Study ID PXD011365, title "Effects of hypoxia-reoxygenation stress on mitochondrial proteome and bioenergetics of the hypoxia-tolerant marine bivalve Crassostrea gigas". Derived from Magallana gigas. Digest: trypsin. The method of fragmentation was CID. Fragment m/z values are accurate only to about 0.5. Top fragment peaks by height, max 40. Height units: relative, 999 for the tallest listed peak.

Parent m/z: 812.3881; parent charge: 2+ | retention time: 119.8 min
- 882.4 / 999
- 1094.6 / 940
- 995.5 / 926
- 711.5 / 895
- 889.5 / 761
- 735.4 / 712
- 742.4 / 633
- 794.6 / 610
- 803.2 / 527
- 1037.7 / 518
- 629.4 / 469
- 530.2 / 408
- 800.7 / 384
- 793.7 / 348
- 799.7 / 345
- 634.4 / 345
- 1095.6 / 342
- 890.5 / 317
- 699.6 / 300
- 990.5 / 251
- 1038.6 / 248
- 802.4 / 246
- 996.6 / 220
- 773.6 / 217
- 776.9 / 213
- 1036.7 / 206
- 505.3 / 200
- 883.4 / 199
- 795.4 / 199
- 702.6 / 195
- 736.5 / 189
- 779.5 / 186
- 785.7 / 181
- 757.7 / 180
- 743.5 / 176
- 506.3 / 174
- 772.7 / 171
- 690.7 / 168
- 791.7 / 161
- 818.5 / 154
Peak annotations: y4 = 505.3 | b5 = 530.2 | b6 = 629.4 | y5 = 634.4 | y12-H2O²⁺ = 702.6 | y12²⁺ = 711.5 | y6 = 735.4 | y6 M+1 = 736.5 | b7 = 742.4 | b7 M+1 = 743.5 | prec-H2O²⁺ = 803.2 | y7 = 882.4 | y7 M+1 = 883.4 | b8 = 889.5 | b8 M+1 = 890.5 | b9 = 990.5 | y8 = 995.5 | y8 M+1 = 996.6 | y9 = 1094.6 | y9 M+1 = 1095.6
First choice: SDPMVVLFTEDQSR [99%]
Modifications: none
Molecular formula: C69H110N18O25S
Explained intensity: 65%
Bond coverage: 7 of 13
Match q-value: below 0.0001
Order not shown by the fragments: S1-D2, P3-V5, D11-R14